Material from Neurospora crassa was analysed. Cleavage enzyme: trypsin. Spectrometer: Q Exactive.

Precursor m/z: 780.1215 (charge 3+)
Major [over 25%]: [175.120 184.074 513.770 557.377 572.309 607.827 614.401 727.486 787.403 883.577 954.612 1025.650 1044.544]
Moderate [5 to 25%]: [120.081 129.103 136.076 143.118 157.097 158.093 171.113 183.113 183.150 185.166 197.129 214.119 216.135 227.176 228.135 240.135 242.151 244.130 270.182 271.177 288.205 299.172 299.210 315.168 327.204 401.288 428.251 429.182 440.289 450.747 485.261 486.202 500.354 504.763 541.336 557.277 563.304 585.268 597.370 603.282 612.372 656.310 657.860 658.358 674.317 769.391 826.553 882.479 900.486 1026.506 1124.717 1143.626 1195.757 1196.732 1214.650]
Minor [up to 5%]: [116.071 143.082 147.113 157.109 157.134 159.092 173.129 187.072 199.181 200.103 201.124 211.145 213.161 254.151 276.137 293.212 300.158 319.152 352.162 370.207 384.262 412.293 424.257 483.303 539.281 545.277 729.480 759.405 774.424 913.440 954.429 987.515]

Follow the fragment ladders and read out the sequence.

The uncharged mass of the precursor at m/z 780.1215 (3+) is 2337.343 Da.

With water plus a proton (19.018) as the starting point, the y ladder from the C-terminus reads:
y1 175.120: +156.102 = R
y2 288.205: +113.085 = L/I
y3 401.288: +113.083 = L/I
y4 500.354: +99.066 = V
y5 557.377: +57.023 = G
y6 614.401: +57.024 = G
y7 727.486: +113.085 = L/I
y8 826.553: +99.067 = V
y9 883.577: +57.024 = G
y10 954.612: +71.035 = A
y11 1025.650: +71.038 = A
y12 1124.717: +99.067 = V
y13 1195.757: +71.040 = A
How far from the last y ion to MH+? 1142.59 = a gap (residues unknown)

In the b series, reading runs from the N-terminus and begins at a proton (1.007):
b 187.072: +186.065 = tentatively W, or A + D, or E + G, order unknown
b 300.158: +113.086 = L/I
b 603.282: +303.124 = tentatively M(+15.99) + R, order unknown
b 674.317: +71.035 = A
b 787.403: +113.086 = L/I
b 900.486: +113.083 = L/I
b 987.515: +87.029 = S
b 1044.544: +57.029 = G
b 1214.650: +170.106 = tentatively A + V, or G + L/I, order unknown

Joining the ladders at b 1044.544 and y 1195.757: 99.06 = V

That gives (186.065 Da)L(303.124 Da)ALLSGVAVAAGVLGGVLLR; these steps do not settle the rest. Read L as L or I.

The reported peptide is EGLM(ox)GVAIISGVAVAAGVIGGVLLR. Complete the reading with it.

EG accounts for the 186.065 gap (calc. 186.064).
M(ox)GV accounts for the 303.124 gap (calc. 303.125).
Calculated mass 2337.345 Da; observed 2337.343 Da.

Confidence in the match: 99%
What each peak is: 129.103 (internal GV-CO) | 143.082 (internal AA) | 143.118 (internal GL-CO) | 157.097 (internal GV) | 157.109 (y1-H2O) | 158.093 (y1-NH3) | 171.113 (internal GL) | 173.129 (internal IS-CO) | 175.120 (y1) | 183.113 (internal IS-H2O) | 185.166 (internal VI-CO) | 187.072 (b2) | 199.181 (internal II-CO) | 200.103 (internal AAG) | 201.124 (internal IS) | 213.161 (internal VI) | 214.119 (internal GGV) | 227.176 (internal II) | 228.135 (internal GVA) | 242.151 (internal AVA) | 244.130 (internal SGV) | 270.182 (internal VAV) | 271.177 (y2-NH3) | 288.205 (y2) | 299.172 (internal VAAG) | 300.158 (b3) | 315.168 (internal SGVA) | 327.204 (internal GVAV) | 384.262 (y3-NH3) | 401.288 (y3) | 429.182 (b4-H2O) | 486.202 (b5-H2O) | 500.354 (y4) | 539.281 (b6-CH4SO) | 557.377 (y5) | 585.268 (b6-H2O) | 597.370 (y6-NH3) | 603.282 (b6) | 614.401 (y6) | 656.310 (b7-H2O) | 674.317 (b7) | 727.486 (y7) | 759.405 (a8) | 769.391 (b8-H2O) | 787.403 (b8) | 826.553 (y8) | 882.479 (b9-H2O) | 883.577 (y9) | 900.486 (b9) | 954.612 (y10) | 987.515 (b10) | 1025.650 (y11) | 1044.544 (b11) | 1124.717 (y12) | 1195.757 (y13) | 1214.650 (b13)